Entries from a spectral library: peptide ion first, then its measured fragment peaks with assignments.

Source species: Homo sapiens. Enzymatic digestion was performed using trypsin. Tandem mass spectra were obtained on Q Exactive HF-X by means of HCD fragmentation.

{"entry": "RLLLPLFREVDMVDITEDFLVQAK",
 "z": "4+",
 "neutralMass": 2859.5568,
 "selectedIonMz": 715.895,
 "mz_values": [197.127, 198.634, 201.122, 203.102, 205.334, 213.085, 215.101, 215.138, 218.149, 225.991, 226.027, 228.133, 229.117, 231.096, 235.106, 242.146, 263.100, 267.314, 296.388, 296.493, 300.139, 300.847, 300.949, 312.154, 328.195, 329.179, 330.166, 346.125, 346.206, 376.185, 419.183, 419.457, 420.193, 445.277, 475.250, 485.278, 487.219, 534.310, 558.362, 582.329, 583.343, 619.397, 627.606, 627.773, 632.352, 638.028, 638.360, 648.342, 676.906, 685.365, 689.359, 697.374, 698.366, 705.429, 706.888, 709.619, 713.380, 719.373, 742.424, 776.404, 777.395, 777.951, 791.957, 794.436, 803.414, 813.465, 820.452, 823.442, 841.444, 845.418, 847.430, 849.469, 879.501, 906.011, 931.473, 935.021, 935.505, 947.521, 949.008, 949.501, 956.532, 957.029, 957.506, 1035.772, 1036.041, 1050.542, 1078.575, 1152.107, 1209.135, 1278.637, 1409.695, 1413.008, 1767.655, 2032.724],
 "intensity_values": [2, 2, 7, 6, 2, 3, 3, 4, 6, 2, 2, 2, 3, 5, 2, 2, 2, 2, 2, 3, 2, 2, 2, 2, 6, 9, 2, 6, 12, 3, 2, 2, 2, 17, 3, 5, 2, 2, 9, 5, 2, 4, 2, 2, 2, 6, 8, 3, 33, 2, 3, 3, 5, 10, 2, 4, 2, 4, 32, 4, 2, 5, 19, 3, 2, 2, 21, 2, 2, 2, 4, 100, 2, 16, 2, 3, 2, 7, 2, 15, 3, 4, 3, 2, 2, 17, 12, 4, 2, 3, 2, 3, 2, 3],
 "label": ["internal IT-H2O", "", "y2-NH3", "internal TE-CO", "", "internal TE-H2O", "internal VD", "internal IT", "y2", "", "", "internal VQ", "internal EV", "internal TE", "internal DF-CO", "", "internal DF", "", "", "", "", "", "", "internal DIT-H2O", "y3-H2O", "y3-NH3", "internal DIT", "internal TED", "y3", "internal DFL", "", "", "", "y4", "y8^2+", "", "", "", "y5", "y10^2+", "", "b10^2+", "", "", "", "b16^3+", "b16^3+ isotope", "", "b11^2+", "", "y12^2+", "", "", "y6", "", "", "", "b18^3+", "b12^2+", "", "", "", "b13^2+", "", "y7-NH3", "", "y7", "", "", "", "", "b14^2+", "", "b15^2+", "y8-H2O", "", "", "b16-H2O^2+", "", "y8", "b16^2+", "b16^2+ isotope", "", "", "", "y9", "b18^2+", "b19^2+", "", "y11", "", "", "", ""]}
ID confidence: 99%

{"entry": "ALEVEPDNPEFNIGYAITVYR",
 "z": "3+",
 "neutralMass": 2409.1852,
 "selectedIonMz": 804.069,
 "mz_values": [173.128, 175.118, 183.112, 183.148, 185.128, 187.143, 197.128, 198.193, 199.108, 199.180, 200.103, 200.138, 201.086, 201.123, 211.107, 212.102, 213.085, 215.138, 223.154, 225.396, 226.155, 227.101, 228.132, 229.117, 242.150, 243.133, 244.165, 251.150, 262.117, 299.134, 300.662, 300.838, 314.170, 315.169, 321.157, 325.184, 327.128, 338.180, 343.200, 357.247, 385.245, 413.237, 419.284, 419.521, 437.251, 443.211, 488.214, 507.285, 514.287, 538.297, 542.279, 546.838, 549.296, 553.220, 623.349, 627.545, 628.338, 637.839, 651.380, 660.338, 700.294, 722.420, 736.425, 771.897, 772.397, 776.394, 792.712, 793.094, 814.330, 824.130, 849.509, 852.424, 868.391, 884.438, 885.486, 886.471, 894.474, 899.469, 904.834, 927.414, 935.451, 942.501, 944.496, 952.487, 1022.019, 1035.278, 1035.490, 1054.542, 1055.590, 1056.578, 1092.678, 1093.657, 1169.616, 1316.681, 1355.573, 1542.775, 1765.028, 2029.969, 2030.939, 2032.171],
 "intensity_values": [14, 14, 4, 6, 32, 9, 7, 5, 5, 5, 4, 6, 6, 12, 4, 17, 6, 7, 7, 4, 5, 12, 4, 9, 7, 6, 21, 15, 5, 4, 6, 4, 31, 4, 4, 7, 15, 6, 4, 5, 4, 10, 4, 4, 8, 7, 6, 5, 4, 20, 12, 11, 5, 9, 8, 4, 5, 4, 25, 4, 4, 32, 9, 5, 6, 6, 4, 4, 12, 5, 5, 5, 9, 4, 22, 9, 9, 6, 5, 7, 4, 100, 10, 4, 5, 4, 4, 5, 14, 6, 24, 12, 12, 7, 6, 5, 5, 5, 5, 4],
 "label": ["", "y1", "", "", "b2", "", "", "", "", "", "", "", "", "", "", "", "", "", "", "", "", "", "", "", "", "", "", "", "", "", "", "", "b3", "", "y2-NH3", "", "internal PDN", "y2", "", "", "a4", "b4", "", "", "y3", "", "internal NPEF", "", "a5", "y4", "b5", "", "", "internal PDNPE", "", "", "", "", "y5", "", "internal PDNPEF", "y6", "", "y13^2+", "y13^2+ isotope", "", "", "", "", "", "", "", "b8", "", "y7", "", "", "", "", "", "", "y8", "", "", "", "", "", "", "y9", "", "", "", "y10", "y11", "", "y13", "", "", "", ""]}
ID confidence: 99%